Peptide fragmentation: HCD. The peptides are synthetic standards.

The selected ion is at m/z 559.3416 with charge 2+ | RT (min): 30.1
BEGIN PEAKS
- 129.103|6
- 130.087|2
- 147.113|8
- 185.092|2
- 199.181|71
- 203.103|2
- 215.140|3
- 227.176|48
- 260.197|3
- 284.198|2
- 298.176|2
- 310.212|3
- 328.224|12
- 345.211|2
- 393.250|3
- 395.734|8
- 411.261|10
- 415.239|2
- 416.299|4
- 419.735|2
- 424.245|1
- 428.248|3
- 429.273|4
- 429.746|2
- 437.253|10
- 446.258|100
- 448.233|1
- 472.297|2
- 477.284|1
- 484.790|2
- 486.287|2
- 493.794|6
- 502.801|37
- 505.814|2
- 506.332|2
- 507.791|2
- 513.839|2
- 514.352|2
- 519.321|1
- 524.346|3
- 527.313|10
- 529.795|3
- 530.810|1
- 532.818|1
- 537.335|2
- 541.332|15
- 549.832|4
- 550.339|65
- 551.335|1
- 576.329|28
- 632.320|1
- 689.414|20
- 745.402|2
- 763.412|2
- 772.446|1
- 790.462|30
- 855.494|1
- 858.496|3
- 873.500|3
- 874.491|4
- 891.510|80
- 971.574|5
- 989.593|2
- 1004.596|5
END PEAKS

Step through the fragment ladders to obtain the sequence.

The precursor's neutral mass is 1116.669 Da, given m/z 559.3416 and charge 2+.

y ladder from the C-terminus, baseline water + proton = 19.018:
y1 147.113: +128.095 = K
y2 260.197: +113.084 = L/I
y3 416.299: +156.102 = R
y4 576.329: +160.030 = C(+57.02)
y5 689.414: +113.085 = L/I
y6 790.462: +101.048 = T
y7 891.510: +101.048 = T
y8 1004.596: +113.086 = L/I
Final y -> MH+: 113.08 = L/I

b series from the N-terminal end, starting value H+ (1.007):
b2 227.176: +226.169 = tentatively L/I + L/I
b3 328.224: +101.048 = T
b4 429.273: +101.049 = T
b? 858.496: +429.223 = residues not identified by this step
b? 971.574: +113.078 = L/I
Last b -> MH+ - H2O (whole peptide): 128.09 = K

The matching sequence is LLTTIC(+57.02)RLK, which has a calculated mass of 1116.669 Da. These steps cannot tell L from I.

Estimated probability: 99%
Peak assignments:
y1-H2O 129.103
y1-NH3 130.087
y1 147.113
internal TT-H2O 185.092
a2 199.181
internal TT 203.103
internal LT 215.140
b2 227.176
y2 260.197
b3-H2O 310.212
b3 328.224
y5++ 345.211
y6++ 395.734
b4-H2O 411.261
y3 416.299
b4 429.273
b7++ 429.746
y7-H2O++ 437.253
y7++ 446.258
b8-H2O++ 477.284
b8++ 486.287
y8-H2O++ 493.794
y8++ 502.801
b5-H2O 524.346
parent-H2O++ 550.339
y4 576.329
y5 689.414
y6-H2O 772.446
y6 790.462
b7 858.496
y7-H2O 873.500
y7-NH3 874.491
y7 891.510
b8 971.574
y8 1004.596